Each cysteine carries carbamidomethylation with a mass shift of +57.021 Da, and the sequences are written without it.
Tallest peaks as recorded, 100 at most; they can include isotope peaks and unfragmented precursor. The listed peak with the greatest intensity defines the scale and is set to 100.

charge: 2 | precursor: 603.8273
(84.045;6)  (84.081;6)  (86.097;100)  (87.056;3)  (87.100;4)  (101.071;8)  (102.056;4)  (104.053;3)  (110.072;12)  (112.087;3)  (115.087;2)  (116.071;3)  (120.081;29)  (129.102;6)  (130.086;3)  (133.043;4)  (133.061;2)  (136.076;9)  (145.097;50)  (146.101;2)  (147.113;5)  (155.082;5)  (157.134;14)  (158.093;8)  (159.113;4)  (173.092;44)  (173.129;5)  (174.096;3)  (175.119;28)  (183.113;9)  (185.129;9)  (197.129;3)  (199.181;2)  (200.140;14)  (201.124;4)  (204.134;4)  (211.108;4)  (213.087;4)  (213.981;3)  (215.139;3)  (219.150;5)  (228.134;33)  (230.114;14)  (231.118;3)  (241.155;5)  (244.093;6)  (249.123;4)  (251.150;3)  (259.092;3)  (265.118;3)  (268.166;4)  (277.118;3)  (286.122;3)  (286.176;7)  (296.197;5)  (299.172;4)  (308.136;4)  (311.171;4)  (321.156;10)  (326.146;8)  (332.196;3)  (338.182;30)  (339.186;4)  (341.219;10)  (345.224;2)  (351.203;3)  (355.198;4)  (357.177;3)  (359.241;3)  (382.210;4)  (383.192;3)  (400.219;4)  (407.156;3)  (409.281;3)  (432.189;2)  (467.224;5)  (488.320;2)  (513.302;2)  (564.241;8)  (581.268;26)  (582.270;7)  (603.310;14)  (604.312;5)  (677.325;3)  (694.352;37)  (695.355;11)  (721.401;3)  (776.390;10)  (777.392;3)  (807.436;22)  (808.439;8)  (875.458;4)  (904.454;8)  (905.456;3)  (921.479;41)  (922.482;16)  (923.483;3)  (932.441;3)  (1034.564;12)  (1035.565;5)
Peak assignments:
y1 +R	175.119
y3 +LA	359.241
y7	776.390
y8 +V	875.458
b2 +AL	185.129
b3 +F	332.196
y1-NH3	158.093
a2	157.134
immonium L/I	86.097
immonium N	87.056
immonium R-NH3	112.087
immonium F	120.081
immonium L/I 13C	87.100
y7 13C	777.392
Interpretation: ALFVSTNDLAR [95%]
Mods: none | Calculated monoisotopic mass: 1205.6404 Da | Precursor mass error: -0.3 ppm | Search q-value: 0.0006 | Stretches of unproven order: A1-L2, S5-D8, L9-A10

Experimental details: Sample origin: Staphylococcus aureus. Recorded for this sample: strain: SA191REV (sequence type 239); material: cells; medium: LB. Proteolytic enzyme: trypsin. Run on Q Exactive HF.